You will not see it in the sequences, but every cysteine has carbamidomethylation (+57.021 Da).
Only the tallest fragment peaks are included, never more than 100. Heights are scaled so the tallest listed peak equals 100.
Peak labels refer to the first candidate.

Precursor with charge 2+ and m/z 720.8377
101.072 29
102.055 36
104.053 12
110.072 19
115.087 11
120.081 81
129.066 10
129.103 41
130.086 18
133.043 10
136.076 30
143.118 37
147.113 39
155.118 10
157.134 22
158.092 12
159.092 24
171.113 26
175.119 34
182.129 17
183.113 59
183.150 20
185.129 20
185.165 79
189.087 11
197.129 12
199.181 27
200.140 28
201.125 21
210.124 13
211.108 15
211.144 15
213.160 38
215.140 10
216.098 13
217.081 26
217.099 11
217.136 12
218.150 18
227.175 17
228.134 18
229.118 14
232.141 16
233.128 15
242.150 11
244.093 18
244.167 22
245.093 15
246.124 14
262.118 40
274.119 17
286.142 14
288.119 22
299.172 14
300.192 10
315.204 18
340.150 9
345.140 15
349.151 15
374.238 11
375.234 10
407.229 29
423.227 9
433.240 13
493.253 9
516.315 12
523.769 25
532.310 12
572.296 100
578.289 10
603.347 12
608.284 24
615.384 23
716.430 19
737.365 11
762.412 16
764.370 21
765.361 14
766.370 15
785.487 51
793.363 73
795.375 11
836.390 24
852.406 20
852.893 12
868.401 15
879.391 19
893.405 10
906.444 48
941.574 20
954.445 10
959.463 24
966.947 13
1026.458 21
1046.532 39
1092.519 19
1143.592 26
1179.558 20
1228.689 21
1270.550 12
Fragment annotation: immonium Q = 101.07 | immonium M = 104.05 | immonium F = 120.08 | y1-NH3 = 158.09 | immonium W = 159.09 | y1 = 175.12 | b2-NH3 = 245.09 | b2 = 262.12 | b3 = 349.15 | y5 = 608.28 | y7 = 793.36 | y8 = 906.44 | y9 = 1092.52 | y10 = 1179.56
Interpretation: FNSWLANSQMSR 99%
Molecular formula: C62H93N19O19S; Monoisotopic mass: 1439.6616 Da; Precursor mass error: -0.5 ppm; Measured neutral mass: 1439.661 Da
Probable second peptide in the scan: LANPPLSMQDISR/2 at m/z 721.38, with b2 = 185.13 | b3 = 299.17 | y3 = 375.23 | y7 = 836.39 | y9 = 1046.53

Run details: The protease here was trypsin. Frag. method: HCD.